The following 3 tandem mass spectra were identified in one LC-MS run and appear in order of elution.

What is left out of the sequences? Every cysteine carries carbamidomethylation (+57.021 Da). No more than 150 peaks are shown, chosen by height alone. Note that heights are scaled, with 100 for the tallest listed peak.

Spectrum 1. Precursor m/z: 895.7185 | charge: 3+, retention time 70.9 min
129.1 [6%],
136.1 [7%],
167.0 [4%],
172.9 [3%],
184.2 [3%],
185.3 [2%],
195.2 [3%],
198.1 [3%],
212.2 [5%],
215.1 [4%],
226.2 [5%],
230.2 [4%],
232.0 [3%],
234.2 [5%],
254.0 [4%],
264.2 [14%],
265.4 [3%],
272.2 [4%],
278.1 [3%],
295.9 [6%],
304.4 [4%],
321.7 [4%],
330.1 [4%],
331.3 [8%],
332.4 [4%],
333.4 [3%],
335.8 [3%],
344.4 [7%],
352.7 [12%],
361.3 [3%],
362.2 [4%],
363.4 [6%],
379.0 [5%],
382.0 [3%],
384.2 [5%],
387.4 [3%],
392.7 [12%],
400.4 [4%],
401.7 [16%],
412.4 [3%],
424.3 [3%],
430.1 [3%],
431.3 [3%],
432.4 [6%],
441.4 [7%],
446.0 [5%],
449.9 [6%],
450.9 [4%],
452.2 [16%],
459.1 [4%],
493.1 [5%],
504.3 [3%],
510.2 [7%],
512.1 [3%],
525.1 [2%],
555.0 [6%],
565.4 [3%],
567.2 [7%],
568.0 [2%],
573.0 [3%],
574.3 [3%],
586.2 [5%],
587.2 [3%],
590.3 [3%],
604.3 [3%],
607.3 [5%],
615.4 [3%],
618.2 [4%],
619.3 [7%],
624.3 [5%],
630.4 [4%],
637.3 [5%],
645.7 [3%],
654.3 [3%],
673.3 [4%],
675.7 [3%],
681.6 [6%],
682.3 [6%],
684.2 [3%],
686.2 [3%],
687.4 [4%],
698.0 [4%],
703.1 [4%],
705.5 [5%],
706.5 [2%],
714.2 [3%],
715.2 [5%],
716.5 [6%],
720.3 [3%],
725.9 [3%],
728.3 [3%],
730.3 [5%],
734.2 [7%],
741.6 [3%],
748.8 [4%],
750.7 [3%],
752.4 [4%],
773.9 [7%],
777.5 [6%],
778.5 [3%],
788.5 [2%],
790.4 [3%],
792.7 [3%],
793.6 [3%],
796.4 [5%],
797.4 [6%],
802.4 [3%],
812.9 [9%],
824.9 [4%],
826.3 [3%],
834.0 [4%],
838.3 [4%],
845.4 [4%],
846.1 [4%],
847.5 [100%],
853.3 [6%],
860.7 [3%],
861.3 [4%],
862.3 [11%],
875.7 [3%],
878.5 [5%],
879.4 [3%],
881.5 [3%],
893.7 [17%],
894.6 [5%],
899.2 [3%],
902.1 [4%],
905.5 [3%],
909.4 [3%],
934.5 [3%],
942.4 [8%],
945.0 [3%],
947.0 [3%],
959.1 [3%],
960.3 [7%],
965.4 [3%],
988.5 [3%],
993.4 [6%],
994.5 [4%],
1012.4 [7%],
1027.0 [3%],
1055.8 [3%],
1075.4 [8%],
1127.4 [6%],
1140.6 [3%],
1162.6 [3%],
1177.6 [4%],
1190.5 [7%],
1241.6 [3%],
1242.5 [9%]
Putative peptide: NPTKS(+79.97)PPPPPS(+79.97)PSTM(+15.99)DTGTSNSPSK (confidence 85%) or NPT(+79.97)KSPPPPPS(+79.97)PSTM(+15.99)DTGTSNSPSK (confidence 5%) or NPTKS(+79.97)PPPPPSPS(+79.97)TM(+15.99)DTGTSNSPSK (confidence 5%)
Positional isomers that this scan does not fully resolve.
Modifications: phosphorylation on S5, phosphorylation on S11 and oxidation on M15; Explained intensity: 15%
Interpreted peaks under the best match: b2 at 212.2, y2 at 234.2, y3 at 331.3, b7-H3PO4++ at 352.7, b7-H2O++ at 392.7, b8-H3PO4++ or b7++ at 401.7, b4 at 441.4, y6 at 619.3, y8 at 777.5, y8 M+1 at 778.5, b7 at 802.4, y9 at 878.5, y9 M+1 at 879.4, y18++ at 942.4, y11 at 1140.6, y12 at 1241.6, b11-H2O at 1242.5

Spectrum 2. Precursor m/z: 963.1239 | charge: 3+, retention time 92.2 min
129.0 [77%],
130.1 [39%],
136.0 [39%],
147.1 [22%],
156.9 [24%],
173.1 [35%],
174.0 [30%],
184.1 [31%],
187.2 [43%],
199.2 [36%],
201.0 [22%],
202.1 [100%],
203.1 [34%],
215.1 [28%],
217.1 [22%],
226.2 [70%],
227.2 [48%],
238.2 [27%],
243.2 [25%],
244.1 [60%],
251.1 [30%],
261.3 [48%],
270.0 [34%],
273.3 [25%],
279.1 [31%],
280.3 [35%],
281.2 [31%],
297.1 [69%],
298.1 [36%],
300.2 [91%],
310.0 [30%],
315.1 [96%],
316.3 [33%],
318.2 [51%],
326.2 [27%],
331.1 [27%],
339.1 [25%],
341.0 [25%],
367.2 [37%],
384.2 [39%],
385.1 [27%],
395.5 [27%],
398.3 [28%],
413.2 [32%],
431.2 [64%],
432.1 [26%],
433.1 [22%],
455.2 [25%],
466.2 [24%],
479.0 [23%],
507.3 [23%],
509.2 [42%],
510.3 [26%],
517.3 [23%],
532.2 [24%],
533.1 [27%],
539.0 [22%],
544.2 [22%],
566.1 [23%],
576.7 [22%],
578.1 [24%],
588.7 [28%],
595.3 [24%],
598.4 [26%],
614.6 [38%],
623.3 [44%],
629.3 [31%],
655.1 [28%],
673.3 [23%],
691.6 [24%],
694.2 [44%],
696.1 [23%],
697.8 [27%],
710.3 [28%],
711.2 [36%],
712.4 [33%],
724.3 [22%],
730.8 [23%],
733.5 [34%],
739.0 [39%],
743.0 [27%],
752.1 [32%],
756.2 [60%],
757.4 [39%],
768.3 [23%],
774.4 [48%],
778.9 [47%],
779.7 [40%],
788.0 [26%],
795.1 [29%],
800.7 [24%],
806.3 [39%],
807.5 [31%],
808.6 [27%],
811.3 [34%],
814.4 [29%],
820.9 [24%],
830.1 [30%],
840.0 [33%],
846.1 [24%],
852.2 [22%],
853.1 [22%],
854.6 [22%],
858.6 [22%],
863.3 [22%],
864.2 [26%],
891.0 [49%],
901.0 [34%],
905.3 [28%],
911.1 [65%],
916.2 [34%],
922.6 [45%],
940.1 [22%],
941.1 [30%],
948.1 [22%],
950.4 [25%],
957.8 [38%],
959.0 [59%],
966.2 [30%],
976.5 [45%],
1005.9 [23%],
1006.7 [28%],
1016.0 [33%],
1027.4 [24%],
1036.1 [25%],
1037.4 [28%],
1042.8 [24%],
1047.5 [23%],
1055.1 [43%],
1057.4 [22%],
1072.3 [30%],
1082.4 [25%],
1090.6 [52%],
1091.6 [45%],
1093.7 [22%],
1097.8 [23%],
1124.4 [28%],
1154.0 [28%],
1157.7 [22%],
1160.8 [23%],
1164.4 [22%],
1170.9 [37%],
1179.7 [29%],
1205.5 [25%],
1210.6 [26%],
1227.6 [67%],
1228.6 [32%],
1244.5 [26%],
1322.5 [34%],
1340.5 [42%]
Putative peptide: NSLSETLLNSNDDGSIHNSDQNTGLNK (confidence 90%)
Modifications: none; Explained intensity: 16%
Interpreted peaks: y1 at 147.1, b2 at 202.1, y2-H2O at 243.2, y2 at 261.3, b3 at 315.1, y4 at 431.2, y4 M+1 at 432.1, b14++ at 730.8, y14++ at 743.0, y7 at 774.4, y15++ at 800.7, y9 at 976.5, b20++ at 1057.4, y20++ at 1072.3, y10 at 1090.6, y10 M+1 at 1091.6, y11-NH3 at 1210.6, y11 at 1227.6, y11 M+1 at 1228.6

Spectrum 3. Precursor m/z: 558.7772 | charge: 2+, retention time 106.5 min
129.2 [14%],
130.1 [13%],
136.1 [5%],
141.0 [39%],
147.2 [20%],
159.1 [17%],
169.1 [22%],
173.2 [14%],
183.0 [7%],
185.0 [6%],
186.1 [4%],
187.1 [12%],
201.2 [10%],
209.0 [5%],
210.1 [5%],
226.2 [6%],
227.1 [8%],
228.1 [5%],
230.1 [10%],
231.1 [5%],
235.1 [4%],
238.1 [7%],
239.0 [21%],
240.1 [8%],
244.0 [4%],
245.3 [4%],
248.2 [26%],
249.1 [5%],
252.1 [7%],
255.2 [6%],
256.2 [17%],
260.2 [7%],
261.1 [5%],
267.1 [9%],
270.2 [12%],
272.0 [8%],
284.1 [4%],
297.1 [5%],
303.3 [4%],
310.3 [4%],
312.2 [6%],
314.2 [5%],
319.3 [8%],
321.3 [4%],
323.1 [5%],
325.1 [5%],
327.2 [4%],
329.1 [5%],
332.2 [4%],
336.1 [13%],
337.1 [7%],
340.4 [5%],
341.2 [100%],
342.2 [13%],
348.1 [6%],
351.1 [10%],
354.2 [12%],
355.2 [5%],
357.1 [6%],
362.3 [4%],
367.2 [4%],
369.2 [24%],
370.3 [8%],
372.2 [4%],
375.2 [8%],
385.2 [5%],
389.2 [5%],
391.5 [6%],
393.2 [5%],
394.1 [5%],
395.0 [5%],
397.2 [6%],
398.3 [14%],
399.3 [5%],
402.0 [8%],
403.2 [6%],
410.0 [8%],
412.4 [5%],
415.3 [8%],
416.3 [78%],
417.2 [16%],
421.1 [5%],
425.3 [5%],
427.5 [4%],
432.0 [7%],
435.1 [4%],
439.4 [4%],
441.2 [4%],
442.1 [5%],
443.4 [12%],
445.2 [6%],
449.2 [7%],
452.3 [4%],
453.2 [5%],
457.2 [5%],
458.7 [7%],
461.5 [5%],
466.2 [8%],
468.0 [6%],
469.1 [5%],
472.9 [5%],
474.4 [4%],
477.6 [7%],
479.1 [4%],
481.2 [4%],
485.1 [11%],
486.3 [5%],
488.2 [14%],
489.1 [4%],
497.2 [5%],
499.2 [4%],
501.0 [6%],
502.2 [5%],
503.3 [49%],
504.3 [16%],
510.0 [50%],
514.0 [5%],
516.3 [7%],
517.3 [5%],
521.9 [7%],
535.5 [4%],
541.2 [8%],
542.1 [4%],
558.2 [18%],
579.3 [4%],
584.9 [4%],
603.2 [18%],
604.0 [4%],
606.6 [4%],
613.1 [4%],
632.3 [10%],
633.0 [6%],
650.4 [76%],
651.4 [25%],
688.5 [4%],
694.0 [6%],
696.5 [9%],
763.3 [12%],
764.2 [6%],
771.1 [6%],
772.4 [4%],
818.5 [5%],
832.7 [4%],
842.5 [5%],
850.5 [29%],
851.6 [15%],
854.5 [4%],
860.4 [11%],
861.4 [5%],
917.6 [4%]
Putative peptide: S(+79.97)VSLFSPATK (confidence 98%)
Modifications: phosphorylation on S1; Explained intensity: 38%
Interpreted peaks: y1-H2O at 129.2, y1 at 147.2, b2-H3PO4 at 169.1, y2 at 248.2, b3-H3PO4 at 256.2, b2 at 267.1, y3 at 319.3, b3-H2O at 336.1, b3 at 354.2, b4-H3PO4 at 369.2, b4-H3PO4 M+1 at 370.3, y4-H2O at 398.3, y4 at 416.3, y4 M+1 at 417.2, b4-H2O at 449.2, y5 at 503.3, y5 M+1 at 504.3, parent-H3PO4++ at 510.0, b5-H3PO4 at 516.3, y6 at 650.4, y6 M+1 at 651.4, y7 at 763.3, y7 M+1 at 764.2, y8 at 850.5, y8 M+1 at 851.6

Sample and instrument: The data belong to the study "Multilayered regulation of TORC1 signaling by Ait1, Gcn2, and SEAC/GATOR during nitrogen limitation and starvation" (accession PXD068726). Sample origin: Saccharomyces cerevisiae. enzyme=trypsin. Instrument = Orbitrap Fusion Lumos. Fragment m/z values are accurate only to about 0.5.